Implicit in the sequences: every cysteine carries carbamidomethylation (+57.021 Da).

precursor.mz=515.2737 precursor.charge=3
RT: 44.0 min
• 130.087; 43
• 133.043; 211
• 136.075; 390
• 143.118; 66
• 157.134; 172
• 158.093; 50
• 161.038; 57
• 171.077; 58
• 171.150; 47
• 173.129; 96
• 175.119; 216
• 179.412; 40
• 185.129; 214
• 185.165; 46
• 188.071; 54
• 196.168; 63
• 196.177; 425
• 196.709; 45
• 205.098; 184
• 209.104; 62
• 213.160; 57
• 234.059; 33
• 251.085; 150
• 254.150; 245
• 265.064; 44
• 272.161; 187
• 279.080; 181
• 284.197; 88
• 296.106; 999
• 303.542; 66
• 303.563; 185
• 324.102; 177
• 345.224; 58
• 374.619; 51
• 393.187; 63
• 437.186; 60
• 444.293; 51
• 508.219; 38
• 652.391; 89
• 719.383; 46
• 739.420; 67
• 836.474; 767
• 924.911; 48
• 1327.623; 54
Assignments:
133.043 → a1
136.075 → immonium Y
157.134 → internal LA-CO
158.093 → y1-NH3
175.119 → y1
185.129 → internal LA
209.104 → internal HA
254.150 → internal LAS-H2O
272.161 → internal LAS
296.106 → a2
324.102 → b2
345.224 → y3
393.187 → internal PSHA
437.186 → b3
444.293 → y4
508.219 → b4
652.391 → y6
739.420 → y7
836.474 → y8
Candidate: CYLASIPSHAVVAR - near certain, 99%
Molecular formula: C68H110N20O19S
Calculated mass: 1542.7977 Da
Precursor error: +1.0 ppm
Share of listed intensity explained: 65%
Cleavage: one end was not made by the enzyme
Order not fixed by the main ion series: C1-Y2, S5-I6, H9-A10, V12-A13

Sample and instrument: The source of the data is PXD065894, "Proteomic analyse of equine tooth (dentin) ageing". Taxonomy: Equus caballus. Conditions of this sample: material: dentin. The peptides result from digestion with trypsin. MS used: Q Exactive HF.